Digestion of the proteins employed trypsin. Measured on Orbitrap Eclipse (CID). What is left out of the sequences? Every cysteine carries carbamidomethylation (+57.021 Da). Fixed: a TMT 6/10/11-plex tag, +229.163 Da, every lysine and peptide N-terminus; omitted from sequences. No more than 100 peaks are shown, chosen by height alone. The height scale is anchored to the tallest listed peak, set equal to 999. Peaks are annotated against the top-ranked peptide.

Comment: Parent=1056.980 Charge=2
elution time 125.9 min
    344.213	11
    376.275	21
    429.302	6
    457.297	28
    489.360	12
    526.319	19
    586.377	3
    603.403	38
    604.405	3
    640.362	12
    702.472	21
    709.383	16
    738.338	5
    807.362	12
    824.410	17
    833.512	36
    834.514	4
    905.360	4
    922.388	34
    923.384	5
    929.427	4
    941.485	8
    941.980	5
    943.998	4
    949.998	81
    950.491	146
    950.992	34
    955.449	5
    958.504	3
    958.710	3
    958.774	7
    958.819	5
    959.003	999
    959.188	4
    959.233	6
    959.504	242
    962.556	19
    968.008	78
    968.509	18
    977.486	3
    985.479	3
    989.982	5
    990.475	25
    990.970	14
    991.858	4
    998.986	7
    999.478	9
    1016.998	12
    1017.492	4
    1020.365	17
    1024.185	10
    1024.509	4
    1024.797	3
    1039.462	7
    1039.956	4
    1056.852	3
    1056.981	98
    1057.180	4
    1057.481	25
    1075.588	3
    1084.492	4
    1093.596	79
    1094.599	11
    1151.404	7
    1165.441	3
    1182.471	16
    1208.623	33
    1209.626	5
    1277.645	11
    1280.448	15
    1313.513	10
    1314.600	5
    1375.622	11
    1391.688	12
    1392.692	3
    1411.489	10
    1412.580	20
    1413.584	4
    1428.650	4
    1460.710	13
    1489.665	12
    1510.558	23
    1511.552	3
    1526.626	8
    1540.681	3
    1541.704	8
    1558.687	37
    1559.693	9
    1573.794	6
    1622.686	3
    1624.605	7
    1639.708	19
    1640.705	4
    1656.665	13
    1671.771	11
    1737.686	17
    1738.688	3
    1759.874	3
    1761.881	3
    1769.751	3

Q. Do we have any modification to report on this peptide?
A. Yes, phosphorylation on S3 and phosphorylation on S5.

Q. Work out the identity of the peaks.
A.
376.275	y1 +K
489.360	y2 +L
603.403	y3 +N
702.472	y4 +V
833.512	y5 +M
962.556	y6 +E
1093.596	y7 +M
1208.623	y8 +D
1375.622	y9 +S(+79.97)
1489.665	y10 +N
1656.665	y11 +S(+79.97)
1769.751	y12 +I
344.213	b1 +N
457.297	b2 +I
738.338	b4 +S(+79.97)N
1020.365	b6 +S(+79.97)D
1151.404	b7 +M
1280.448	b8 +E
1411.489	b9 +M
1510.558	b10 +V
1624.605	b11 +N
1737.686	b12 +L
586.377	y3-NH3
1075.588	y7-H2O
1277.645	y9-H3PO4
1391.688	y10-H3PO4
1558.687	y11-H3PO4
1671.771	y12-H3PO4
526.319	b3-H3PO4
640.362	b4-H3PO4
807.362	b5-H3PO4
922.388	b6-H3PO4
1182.471	b8-H3PO4
1313.513	b9-H3PO4
1412.580	b10-H3PO4
1526.626	b11-H3PO4
1639.708	b12-H3PO4
429.302	a2
1056.981	precursor²⁺
604.405	y3+i
834.514	y5+i
923.384	b6-H3PO4+i
1057.481	precursor²⁺+i
1094.599	y7+i
1209.626	y8+i
1392.692	y10-H3PO4+i
1413.584	b10-H3PO4+i
1511.552	b10+i
1559.693	y11-H3PO4+i
1640.705	b12-H3PO4+i
1738.688	b12+i

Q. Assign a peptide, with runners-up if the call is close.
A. NIS(+79.97)NS(+79.97)DMEMVNLK
P(correct): 99%

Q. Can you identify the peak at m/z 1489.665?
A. m/z 1489.665 is due to y10, that is, the last 10 residues (NSDMEMVNLK), charge 1+.